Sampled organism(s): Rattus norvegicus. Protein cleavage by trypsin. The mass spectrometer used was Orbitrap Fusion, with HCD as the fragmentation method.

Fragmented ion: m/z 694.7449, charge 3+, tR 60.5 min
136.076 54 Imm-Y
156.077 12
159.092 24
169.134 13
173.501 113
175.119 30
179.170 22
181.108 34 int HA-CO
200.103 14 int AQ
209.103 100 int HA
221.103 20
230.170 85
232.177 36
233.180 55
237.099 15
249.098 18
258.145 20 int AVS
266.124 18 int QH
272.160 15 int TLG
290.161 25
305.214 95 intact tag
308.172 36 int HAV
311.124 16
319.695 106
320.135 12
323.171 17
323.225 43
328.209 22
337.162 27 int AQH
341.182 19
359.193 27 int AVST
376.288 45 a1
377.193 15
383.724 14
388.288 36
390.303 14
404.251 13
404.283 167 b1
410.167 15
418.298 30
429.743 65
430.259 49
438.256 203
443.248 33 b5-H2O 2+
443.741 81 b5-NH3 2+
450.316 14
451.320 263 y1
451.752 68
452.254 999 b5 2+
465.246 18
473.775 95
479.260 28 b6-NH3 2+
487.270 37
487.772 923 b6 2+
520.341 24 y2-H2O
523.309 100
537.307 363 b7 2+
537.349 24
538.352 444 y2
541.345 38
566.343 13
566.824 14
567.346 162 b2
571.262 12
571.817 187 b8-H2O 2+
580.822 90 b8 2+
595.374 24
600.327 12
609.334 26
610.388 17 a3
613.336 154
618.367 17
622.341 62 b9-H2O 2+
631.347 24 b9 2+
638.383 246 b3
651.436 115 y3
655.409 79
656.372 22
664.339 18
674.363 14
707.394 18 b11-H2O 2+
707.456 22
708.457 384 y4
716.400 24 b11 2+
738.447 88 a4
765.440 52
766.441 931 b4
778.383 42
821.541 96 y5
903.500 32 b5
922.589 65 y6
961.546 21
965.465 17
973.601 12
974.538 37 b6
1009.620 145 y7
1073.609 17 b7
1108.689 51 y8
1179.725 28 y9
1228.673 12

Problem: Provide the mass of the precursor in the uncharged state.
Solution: 2081.213 Da, which is the difference m/z − 1.00728 multiplied by 3.

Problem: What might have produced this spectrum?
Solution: (+304.21)-VYAQHAVSTLGISK(+304.21)
Match probability: 0.99
Alternatives: none